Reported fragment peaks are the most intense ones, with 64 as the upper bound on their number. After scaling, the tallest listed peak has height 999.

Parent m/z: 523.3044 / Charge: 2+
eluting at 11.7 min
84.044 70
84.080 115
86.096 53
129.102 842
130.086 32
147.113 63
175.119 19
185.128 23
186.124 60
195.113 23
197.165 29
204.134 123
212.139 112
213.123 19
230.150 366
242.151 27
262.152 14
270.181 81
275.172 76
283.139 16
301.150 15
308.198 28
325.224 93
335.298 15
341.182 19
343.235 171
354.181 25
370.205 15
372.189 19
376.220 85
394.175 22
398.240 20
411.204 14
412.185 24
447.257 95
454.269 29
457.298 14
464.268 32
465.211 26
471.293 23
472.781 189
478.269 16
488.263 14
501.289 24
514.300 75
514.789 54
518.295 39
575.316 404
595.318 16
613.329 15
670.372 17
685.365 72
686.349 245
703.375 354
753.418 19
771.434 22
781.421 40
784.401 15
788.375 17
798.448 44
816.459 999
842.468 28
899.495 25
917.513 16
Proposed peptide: KTLVVGADSR
Match confidence: 80%
Competing matches: KTGALVEATR (5%)
Another sequence also explains some of the peaks.
What each peak is (first sequence): 175.119 is y1, 262.152 is y2, 703.375 is y7, 816.459 is y8, 917.513 is y9, 230.150 is b2, 343.235 is b3, 685.365 is y7-H2O, 686.349 is y7-NH3, 798.448 is y8-H2O, 899.495 is y9-H2O, 212.139 is b2-H2O, 213.123 is b2-NH3, 325.224 is b3-H2O, 514.300 is precursor-H2O 2+, 514.789 is precursor-NH3 2+, 84.080 is immonium K-NH3, 86.096 is immonium L/I

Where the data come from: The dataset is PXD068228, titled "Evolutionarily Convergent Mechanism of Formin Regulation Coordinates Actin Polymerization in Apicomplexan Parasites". The biological material was derived from Toxoplasma gondii ME49. Recorded for this sample: strain: ME49; extract: in-gel tryptic digest. The protein sample was treated with trypsin for digestion. The measurements were made on Orbitrap Eclipse.